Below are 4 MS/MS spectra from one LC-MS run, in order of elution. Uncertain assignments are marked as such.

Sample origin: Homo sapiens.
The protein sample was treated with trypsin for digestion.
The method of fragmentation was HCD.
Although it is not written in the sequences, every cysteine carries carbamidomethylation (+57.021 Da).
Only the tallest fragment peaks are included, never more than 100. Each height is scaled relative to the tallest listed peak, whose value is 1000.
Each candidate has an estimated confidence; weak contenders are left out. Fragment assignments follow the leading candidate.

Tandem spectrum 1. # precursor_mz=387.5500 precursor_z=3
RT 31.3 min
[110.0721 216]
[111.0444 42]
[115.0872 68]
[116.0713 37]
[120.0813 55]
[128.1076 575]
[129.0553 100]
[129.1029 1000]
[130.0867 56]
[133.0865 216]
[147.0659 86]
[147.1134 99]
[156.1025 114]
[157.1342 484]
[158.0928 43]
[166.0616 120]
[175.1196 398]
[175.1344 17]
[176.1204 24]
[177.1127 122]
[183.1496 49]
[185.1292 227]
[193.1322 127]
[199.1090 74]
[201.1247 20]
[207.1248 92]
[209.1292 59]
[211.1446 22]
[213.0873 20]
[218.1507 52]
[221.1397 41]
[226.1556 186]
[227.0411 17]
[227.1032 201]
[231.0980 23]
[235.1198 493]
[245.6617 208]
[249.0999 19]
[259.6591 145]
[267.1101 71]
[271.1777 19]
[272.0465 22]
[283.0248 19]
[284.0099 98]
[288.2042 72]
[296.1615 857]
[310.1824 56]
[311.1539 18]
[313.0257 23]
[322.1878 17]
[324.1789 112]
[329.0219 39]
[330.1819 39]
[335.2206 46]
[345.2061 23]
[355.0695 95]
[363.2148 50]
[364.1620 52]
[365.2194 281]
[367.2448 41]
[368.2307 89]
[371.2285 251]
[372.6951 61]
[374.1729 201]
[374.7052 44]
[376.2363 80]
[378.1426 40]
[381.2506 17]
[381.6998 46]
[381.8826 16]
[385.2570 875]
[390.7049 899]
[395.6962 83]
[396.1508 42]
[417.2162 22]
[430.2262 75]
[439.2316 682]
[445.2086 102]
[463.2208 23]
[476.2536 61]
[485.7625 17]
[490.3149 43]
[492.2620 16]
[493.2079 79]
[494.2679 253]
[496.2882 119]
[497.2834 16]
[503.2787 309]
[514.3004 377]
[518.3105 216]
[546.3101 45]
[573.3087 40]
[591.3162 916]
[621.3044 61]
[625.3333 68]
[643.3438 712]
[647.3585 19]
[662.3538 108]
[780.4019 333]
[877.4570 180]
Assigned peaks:
- y1, 175.1196
- y2, 288.2042
- y3, 385.2570
- y3^2, 193.1322
- y4, 514.3004
- y5, 643.3438
- y6, 780.4019
- y6^2, 390.7049
- y7, 877.4570
- y7^2, 439.2316
- y8^2, 503.2787
- b1, 156.1025
- b3, 381.2506
- b4, 518.3105
- b4^2, 259.6591
- b5, 647.3585
- b5^2, 324.1789
- y1-NH3, 158.0928
- y2-NH3, 271.1777
- y3-H2O, 367.2448
- y3-NH3, 368.2307
- y4-H2O, 496.2882
- y5-H2O, 625.3333
- y6-H2O^2, 381.6998
- y7-H2O^2, 430.2262
- a1, 128.1076
- a4, 490.3149
- precursor-NH3^3, 381.8826
- PL-CO internal, 183.1496
- EP-CO internal, 199.1090
- PH-CO internal, 207.1248
- PL internal, 211.1446
- KP internal, 226.1556
- EP internal, 227.1032
- PH internal, 235.1198
- HE-H2O internal, 249.0999
- HE internal, 267.1101
- KPH internal, 363.2148
- PHE internal, 364.1620
- HEE-H2O internal, 378.1426
- HEE internal, 396.1508
- KPHE internal, 492.2620
- PHEE internal, 493.2079
- imm. H, 110.0721
Rank 1: (ac)-LKPHEEPLR (0.90)
Intensity explained: 54%
Backbone bonds with an ion: 8 of 8
Observed mass: 1159.628 Da

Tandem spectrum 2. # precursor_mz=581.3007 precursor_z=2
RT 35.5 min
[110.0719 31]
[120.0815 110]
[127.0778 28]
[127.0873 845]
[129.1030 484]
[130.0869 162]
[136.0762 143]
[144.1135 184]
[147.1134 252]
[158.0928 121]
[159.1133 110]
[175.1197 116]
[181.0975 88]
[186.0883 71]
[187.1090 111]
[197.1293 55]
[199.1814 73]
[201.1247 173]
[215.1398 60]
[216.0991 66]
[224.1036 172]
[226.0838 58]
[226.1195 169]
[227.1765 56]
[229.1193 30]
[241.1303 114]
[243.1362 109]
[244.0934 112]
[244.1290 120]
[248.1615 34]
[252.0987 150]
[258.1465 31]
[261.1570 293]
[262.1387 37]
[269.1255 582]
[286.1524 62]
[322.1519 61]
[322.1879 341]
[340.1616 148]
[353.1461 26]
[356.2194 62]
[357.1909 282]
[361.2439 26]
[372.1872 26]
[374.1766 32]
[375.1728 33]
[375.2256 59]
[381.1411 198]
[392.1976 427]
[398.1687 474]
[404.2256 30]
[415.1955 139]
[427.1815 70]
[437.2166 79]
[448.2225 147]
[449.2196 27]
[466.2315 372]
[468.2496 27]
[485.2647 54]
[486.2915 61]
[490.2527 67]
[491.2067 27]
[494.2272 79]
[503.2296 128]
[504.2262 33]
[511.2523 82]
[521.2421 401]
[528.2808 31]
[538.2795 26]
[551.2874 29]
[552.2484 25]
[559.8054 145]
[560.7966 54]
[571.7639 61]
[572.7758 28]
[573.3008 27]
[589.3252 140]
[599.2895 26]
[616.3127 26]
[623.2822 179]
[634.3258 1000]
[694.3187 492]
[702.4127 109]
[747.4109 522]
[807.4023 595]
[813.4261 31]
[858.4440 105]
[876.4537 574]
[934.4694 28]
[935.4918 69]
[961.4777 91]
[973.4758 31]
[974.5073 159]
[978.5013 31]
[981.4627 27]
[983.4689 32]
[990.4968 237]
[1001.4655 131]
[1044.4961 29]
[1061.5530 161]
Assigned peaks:
- y1, 147.1134
- y2, 261.1570
- y3, 392.1976
- y4, 521.2421
- y5, 634.3258
- y6, 747.4109
- y7, 876.4537
- y8, 990.4968
- b2, 286.1524
- b3, 415.1955
- b4, 528.2808
- y1-H2O, 129.1030
- y1-NH3, 130.0869
- y2-NH3, 244.1290
- y3-NH3, 375.1728
- y4-H2O, 503.2296
- y5-H2O, 616.3127
- y7-H2O, 858.4440
- y8-NH3, 973.4758
- b2-NH3, 269.1255
- b3-NH3, 398.1687
- b4-NH3, 511.2523
- a1, 144.1135
- IL-CO internal, 199.1814
- EI-CO internal, 215.1398
- NE-CO internal, 216.0991
- NE-H2O internal, 226.0838
- IL internal, 227.1765
- EI internal, 243.1362
- NE internal, 244.0934
- EIL internal, 356.2194
- LEM internal, 374.1766
- EILE internal, 485.2647
Rank 1: (carb)-KNEILEMNK (0.85); else K(carb)NEILEMNK (0.10)
Intensity explained: 48%
Backbone bonds with an ion: 8 of 8
Observed mass: 1160.587 Da

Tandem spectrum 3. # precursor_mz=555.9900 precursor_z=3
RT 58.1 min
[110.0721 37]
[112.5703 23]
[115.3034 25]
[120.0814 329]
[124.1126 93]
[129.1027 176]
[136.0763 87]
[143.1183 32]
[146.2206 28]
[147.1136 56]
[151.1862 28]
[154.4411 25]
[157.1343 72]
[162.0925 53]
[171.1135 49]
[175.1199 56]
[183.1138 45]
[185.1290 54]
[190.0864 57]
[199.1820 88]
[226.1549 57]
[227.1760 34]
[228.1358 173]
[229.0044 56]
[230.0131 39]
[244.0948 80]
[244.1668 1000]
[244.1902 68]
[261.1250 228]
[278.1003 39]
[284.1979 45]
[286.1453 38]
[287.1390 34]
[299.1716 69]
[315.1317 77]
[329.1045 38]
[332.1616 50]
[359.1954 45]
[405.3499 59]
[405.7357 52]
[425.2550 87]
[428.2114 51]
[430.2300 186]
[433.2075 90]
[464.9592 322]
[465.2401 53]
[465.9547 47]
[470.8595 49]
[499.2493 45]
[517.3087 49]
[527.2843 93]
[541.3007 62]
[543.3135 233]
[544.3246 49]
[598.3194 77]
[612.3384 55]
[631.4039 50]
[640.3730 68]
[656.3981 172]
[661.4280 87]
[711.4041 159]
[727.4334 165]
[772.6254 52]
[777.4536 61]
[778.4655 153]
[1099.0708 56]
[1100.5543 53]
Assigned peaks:
- y1, 147.1136
- y2, 244.1668
- y3, 359.1954
- y4, 430.2300
- y5, 543.3135
- y6, 656.3981
- y7, 727.4334
- b2, 228.1358
- b4, 428.2114
- b5, 541.3007
- b6, 640.3730
- b7, 711.4041
- y1-H2O, 129.1027
- y2-H2O, 226.1549
- AIV internal, 284.1979
- AVQ internal, 299.1716
- NEA internal, 315.1317
Rank 1: INEAIVAVQAIIADPK picked at isotope +1 (0.55); else INEAIVAVQ(deam)AIIADPK (0.35)
Observed mass: 1664.948 Da (M+1 peak)

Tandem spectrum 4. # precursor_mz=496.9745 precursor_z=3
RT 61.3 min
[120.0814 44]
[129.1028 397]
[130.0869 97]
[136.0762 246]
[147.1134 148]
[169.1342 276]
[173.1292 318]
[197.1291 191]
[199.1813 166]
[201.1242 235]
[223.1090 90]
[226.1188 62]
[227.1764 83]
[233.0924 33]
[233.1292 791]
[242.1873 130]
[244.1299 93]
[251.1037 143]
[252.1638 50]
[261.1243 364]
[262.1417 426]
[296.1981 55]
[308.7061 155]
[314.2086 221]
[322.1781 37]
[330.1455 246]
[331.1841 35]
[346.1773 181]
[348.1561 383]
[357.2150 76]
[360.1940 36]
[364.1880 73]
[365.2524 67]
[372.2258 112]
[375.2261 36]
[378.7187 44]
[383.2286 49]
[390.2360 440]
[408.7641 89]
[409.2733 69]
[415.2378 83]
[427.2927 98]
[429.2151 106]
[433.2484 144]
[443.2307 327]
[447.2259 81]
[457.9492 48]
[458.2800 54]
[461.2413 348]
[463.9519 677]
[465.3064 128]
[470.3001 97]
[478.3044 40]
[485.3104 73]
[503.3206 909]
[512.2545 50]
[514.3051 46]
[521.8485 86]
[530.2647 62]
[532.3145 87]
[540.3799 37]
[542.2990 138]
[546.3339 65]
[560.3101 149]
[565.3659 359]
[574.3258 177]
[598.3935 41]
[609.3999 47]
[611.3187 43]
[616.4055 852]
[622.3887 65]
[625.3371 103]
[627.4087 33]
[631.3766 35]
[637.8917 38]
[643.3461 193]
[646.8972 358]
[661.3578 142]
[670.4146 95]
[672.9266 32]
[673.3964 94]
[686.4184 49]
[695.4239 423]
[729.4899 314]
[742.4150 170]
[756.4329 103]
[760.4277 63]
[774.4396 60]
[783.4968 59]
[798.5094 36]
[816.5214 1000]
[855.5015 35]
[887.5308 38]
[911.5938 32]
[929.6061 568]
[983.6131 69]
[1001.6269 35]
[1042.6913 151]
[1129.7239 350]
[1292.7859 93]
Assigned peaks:
- y1, 147.1134
- y2, 262.1417
- y3, 390.2360
- y4, 503.3206
- y4^2, 252.1638
- y5, 616.4055
- y5^2, 308.7061
- y6, 729.4899
- y6^2, 365.2524
- y7, 816.5214
- y7^2, 408.7641
- y8, 929.6061
- y8^2, 465.3064
- y9, 1042.6913
- y9^2, 521.8485
- y10, 1129.7239
- y10^2, 565.3659
- y11, 1292.7859
- y11^2, 646.8972
- y12^2, 695.4239
- y12^3, 463.9519
- b2, 197.1291
- b3, 360.1940
- b4, 447.2259
- b5, 560.3101
- b6, 673.3964
- b7, 760.4277
- y1-H2O, 129.1028
- y1-NH3, 130.0869
- y2-H2O, 244.1299
- y3-H2O, 372.2258
- y4-H2O, 485.3104
- y5-H2O, 598.3935
- y7-H2O, 798.5094
- y8-H2O, 911.5938
- y11-H2O^2, 637.8917
- y12-H2O^2, 686.4184
- b4-H2O, 429.2151
- b5-H2O, 542.2990
- b7-H2O, 742.4150
- b8-H2O, 855.5015
- a2, 169.1342
- a5, 532.3145
- SI-CO internal, 173.1292
- II-CO internal, 199.1813
- SI internal, 201.1242
- YS-CO internal, 223.1090
- II internal, 227.1764
- YS-H2O internal, 233.0924
- PY-CO internal, 233.1292
- LK internal, 242.1873
- YS internal, 251.1037
- PY internal, 261.1243
- SII-H2O internal, 296.1981
- SII internal, 314.2086
- PYS-H2O internal, 330.1455
- YSI-H2O internal, 346.1773
- PYS internal, 348.1561
- LKD internal, 357.2150
- YSI internal, 364.1880
- IISL internal, 427.2927
- PYSI internal, 461.2413
- LLKD internal, 470.3001
- PYSII internal, 574.3258
- PYSIIS internal, 661.3578
- imm. Y, 136.0762
Rank 1: VPYSIISLLLKDK (0.99)
Intensity explained: 86%
Backbone bonds with an ion: 12 of 12
Observed mass: 1487.902 Da